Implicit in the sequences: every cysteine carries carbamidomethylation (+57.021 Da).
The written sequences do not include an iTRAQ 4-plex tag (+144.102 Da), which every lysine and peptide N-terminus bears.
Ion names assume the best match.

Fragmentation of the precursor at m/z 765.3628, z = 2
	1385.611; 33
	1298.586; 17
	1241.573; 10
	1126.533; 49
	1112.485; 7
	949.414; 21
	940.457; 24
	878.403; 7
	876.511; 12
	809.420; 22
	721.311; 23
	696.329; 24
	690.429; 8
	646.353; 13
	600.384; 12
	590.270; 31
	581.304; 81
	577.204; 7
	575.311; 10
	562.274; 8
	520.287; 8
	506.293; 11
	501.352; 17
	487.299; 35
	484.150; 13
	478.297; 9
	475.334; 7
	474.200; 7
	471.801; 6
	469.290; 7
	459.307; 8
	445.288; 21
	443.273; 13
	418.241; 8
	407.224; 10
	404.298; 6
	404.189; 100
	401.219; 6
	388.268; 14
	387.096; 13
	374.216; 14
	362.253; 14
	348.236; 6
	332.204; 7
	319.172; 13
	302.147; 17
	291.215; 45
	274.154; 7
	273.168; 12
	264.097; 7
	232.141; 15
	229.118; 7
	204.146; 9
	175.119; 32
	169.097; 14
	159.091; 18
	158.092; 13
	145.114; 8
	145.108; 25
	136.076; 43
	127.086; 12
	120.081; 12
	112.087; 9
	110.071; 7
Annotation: {"y1 +R": 175.119, "y3 +SG": 319.172, "y4 +V": 418.241, "y5 +Y": 581.304, "y6 +D": 696.329, "y7 +I": 809.420, "y8 +M": 940.457, "y9 +W": 1126.533, "y10 +D": 1241.573, "b1 +S": 232.141, "b3 +GD": 404.189, "b4 +W": 590.270, "b5 +M": 721.311, "b7 +ID": 949.414, "b8 +Y": 1112.485, "b10 +VS": 1298.586, "y1-NH3": 158.092, "y3-NH3": 302.147, "y4-NH3": 401.219, "a1": 204.146, "a4": 562.274, "internal-ID": 229.118, "R-NH3 immonium": 112.087, "Y immonium": 136.076, "W immonium": 159.091, "whole tag": 145.108}
Best match: SGDWMIDYVSGR [0.99]
Modifications: only the fixed ones
Calculated mass: 1528.7102 Da
Share of listed intensity explained: 57%
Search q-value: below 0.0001
Protein match: Glycogen debranching enzyme (Agl, F8VPN4)
Location: 962-973
Order taken from the database: none

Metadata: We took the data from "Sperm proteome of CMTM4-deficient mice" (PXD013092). Taxonomy: Mus musculus. Sample conditions: material: sperm; itraq mix: Cmtm4 knockout and wild type. Digestion: trypsin. The instrument was Q Exactive.